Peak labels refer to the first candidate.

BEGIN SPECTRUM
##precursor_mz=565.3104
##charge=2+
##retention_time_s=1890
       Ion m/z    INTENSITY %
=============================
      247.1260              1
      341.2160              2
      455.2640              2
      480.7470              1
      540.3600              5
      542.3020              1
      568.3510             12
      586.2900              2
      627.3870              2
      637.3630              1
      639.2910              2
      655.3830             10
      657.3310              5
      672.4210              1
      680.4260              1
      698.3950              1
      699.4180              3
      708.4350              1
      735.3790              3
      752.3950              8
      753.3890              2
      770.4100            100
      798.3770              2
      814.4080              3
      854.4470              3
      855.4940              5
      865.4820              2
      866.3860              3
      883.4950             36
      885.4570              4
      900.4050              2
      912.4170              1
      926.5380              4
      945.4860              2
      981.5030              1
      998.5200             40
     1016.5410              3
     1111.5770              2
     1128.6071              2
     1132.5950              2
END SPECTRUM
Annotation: 770.41 b7; 998.52 b9; 883.50 b8; 568.35 b5; 655.38 b6; 752.40 b7-H2O; 855.49 a8; 657.33 y6-H2O; 540.36 a5; 1016.54 y9; 945.49 y8; 455.26 b4; 865.48 b8-H2O; 627.39 a6; 753.39 b7-NH3; 637.36 b6-H2O; 247.13 y2; 981.50 b9-NH3
Top hit: LARNLSDIDL, near certain
Elemental formula: C48H84N14O17; Precursor mass error: -6.8 ppm; Backbone bonds with an ion: 8 of 9; Protein match: Mitochondrial import receptor subunit TOM6 homolog (TOMM6, Q96B49); Measured neutral mass: 1128.606 Da; Order taken from the database: R3-N4

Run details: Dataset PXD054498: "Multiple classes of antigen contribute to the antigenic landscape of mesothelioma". The sample was obtained from Homo sapiens. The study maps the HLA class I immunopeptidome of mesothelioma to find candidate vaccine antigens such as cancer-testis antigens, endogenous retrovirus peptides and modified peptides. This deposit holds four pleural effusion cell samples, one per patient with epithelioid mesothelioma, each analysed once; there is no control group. Pleural effusion cells lysed; HLA class I complexes immunoprecipitated with W6/32 on Protein A resin, eluted with 10% acetic acid, filtered through a 5 kDa cutoff; Evosep One Whisper 20 SPD, timsTOF Pro 2 DDA with iRT peptides. Recorded for this sample: material: pleural effusion cells; clinical group: epithelioid malignant pleural mesothelioma; extract: HLA class I peptides (W6/32 immunoprecipitation). The spectra come from peptides that were not subjected to protease digestion. Acquisition instrument: Bruker Daltonics timsTOF series.